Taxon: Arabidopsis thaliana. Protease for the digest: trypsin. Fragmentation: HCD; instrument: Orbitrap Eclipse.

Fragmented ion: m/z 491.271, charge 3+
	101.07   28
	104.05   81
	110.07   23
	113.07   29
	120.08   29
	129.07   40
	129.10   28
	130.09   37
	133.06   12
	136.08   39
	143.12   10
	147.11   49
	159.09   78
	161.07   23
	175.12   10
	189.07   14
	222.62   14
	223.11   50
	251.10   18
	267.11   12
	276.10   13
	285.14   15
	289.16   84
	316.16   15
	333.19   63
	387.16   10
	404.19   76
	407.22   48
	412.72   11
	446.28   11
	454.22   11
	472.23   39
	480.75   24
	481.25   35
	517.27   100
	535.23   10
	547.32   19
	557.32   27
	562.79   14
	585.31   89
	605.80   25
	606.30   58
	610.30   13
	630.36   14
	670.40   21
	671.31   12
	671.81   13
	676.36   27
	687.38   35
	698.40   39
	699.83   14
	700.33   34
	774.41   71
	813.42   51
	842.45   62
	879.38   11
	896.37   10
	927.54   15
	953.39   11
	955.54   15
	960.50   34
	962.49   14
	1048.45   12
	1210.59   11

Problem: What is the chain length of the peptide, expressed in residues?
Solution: 14 amino acid residues.

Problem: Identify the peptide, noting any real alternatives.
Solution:
  RNNSLLSGIIDGGR, probability 99%

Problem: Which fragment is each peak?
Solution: y1 at 175.12, y3 at 289.16, y4 at 404.19, y5 at 517.27, y6 at 630.36, y7 at 687.38, y8 at 774.41, b4 at 472.23, b5 at 585.31, b6 at 698.40, b8 at 842.45, b9 at 955.54, y4-NH3 at 387.16, b4-H2O at 454.22, b8-H2O++ at 412.72, a5 at 557.32, a6 at 670.40, a9 at 927.54

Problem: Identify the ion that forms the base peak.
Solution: Identity of m/z 517.27: y5 - the last 5 residues (IDGGR), charge 1+.

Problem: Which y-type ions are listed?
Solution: y1, y3, y4, y5, y6, y7 and y8.

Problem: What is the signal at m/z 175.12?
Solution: At m/z 175.12: y1, corresponding to the last residue (R), charge 1+.